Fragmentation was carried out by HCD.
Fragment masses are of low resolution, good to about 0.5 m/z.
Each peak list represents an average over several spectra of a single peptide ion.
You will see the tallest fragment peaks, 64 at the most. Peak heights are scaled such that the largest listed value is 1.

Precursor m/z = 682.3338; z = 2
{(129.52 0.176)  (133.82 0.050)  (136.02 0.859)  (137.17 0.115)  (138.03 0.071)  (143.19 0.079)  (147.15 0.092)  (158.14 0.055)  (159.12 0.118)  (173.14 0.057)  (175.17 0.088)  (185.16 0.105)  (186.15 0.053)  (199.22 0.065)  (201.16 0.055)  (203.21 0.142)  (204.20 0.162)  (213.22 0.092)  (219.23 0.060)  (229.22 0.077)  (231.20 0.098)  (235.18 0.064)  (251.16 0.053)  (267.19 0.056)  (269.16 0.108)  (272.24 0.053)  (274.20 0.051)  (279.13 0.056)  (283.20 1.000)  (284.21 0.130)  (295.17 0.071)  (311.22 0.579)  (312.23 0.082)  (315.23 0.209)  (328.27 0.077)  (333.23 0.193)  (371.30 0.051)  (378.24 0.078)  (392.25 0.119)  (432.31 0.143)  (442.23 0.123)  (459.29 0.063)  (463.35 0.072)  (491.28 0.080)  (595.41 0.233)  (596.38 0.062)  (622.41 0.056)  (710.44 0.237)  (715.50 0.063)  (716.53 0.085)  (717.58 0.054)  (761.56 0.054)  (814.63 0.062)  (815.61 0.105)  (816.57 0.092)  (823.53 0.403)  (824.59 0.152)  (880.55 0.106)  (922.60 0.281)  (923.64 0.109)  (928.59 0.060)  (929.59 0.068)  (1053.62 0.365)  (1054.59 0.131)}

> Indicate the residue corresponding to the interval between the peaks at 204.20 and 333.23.
The residue matching the gap of 129.03 is glutamate (E), residue mass 129.04.

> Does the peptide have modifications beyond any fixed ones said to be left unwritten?
No, none.

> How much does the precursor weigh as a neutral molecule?
Take the m/z, subtract 1.00728, multiply what remains by 2, and you get 1362.653 Da.

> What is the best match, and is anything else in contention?
FYMVLDYVEGK
Est. probability: 99%

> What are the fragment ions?
immonium Y (136.02); y1 (147.15); y2 (204.20); a2 (283.20); b2 (311.22); y3-H2O (315.23); y3 (333.23); y4 (432.31); b3 (442.23); y5 (595.41); y5 13C (596.38); y6 (710.44); y7 (823.53); y7 13C (824.59); y8 (922.60); y8 13C (923.64); y9 (1053.62); y9 13C (1054.59)